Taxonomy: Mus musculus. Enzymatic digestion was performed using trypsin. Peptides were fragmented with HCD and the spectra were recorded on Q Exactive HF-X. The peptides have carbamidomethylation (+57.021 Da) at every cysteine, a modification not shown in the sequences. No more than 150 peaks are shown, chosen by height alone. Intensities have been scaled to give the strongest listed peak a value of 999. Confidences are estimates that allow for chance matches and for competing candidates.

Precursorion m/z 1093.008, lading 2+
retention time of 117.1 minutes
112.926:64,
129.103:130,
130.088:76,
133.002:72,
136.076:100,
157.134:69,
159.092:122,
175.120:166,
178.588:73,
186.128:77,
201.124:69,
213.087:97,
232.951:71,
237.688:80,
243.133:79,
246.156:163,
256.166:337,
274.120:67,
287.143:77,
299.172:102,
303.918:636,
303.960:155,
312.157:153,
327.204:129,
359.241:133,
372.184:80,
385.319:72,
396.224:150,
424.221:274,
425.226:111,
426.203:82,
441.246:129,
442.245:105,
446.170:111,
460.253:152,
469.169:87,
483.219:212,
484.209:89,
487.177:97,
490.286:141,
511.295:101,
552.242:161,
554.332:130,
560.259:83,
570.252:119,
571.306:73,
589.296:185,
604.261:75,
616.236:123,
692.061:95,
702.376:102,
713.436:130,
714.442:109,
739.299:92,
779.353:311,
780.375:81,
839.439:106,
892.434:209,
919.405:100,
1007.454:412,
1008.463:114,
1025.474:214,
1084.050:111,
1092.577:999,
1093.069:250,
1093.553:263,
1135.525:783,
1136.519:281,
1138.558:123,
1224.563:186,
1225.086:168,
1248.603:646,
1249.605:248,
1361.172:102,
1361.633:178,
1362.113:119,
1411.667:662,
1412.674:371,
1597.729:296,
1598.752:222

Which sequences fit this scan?
1. ETVNGSWYIQDLCEMLAR - 99%

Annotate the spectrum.
ion	m/z
y1+	175.120
y2+	246.156
y3+	359.241
y4+	490.286
y6+	779.353
y7+	892.434
y8+	1007.454
y9+	1135.525
y10+	1248.603
y11+	1411.667
y12+	1597.729
b2-H2O+	213.087
b3-H2O+	312.157
b4-H2O+	426.203
b5-H2O+	483.219
b5-NH3+	484.209
b6-H2O+	570.252
b8-H2O+	919.405
internal-TV	201.124
internal-SW	274.120
internal-TVNG	372.184
immonium Y	136.076
immonium W	159.092
y8+ 13C	1008.463
y9+ 13C	1136.519
y10+ 13C	1249.605
y11+ 13C	1412.674

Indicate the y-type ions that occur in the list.
y1, y2, y3, y4, y6, y7, y8, y9, y10, y11 and y12.

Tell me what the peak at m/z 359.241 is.
Peak m/z 359.241 -> y3+: the last 3 residues (LAR), charge 1+.

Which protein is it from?
Caspase-6 (Casp6, O08738), residues 203 to 220.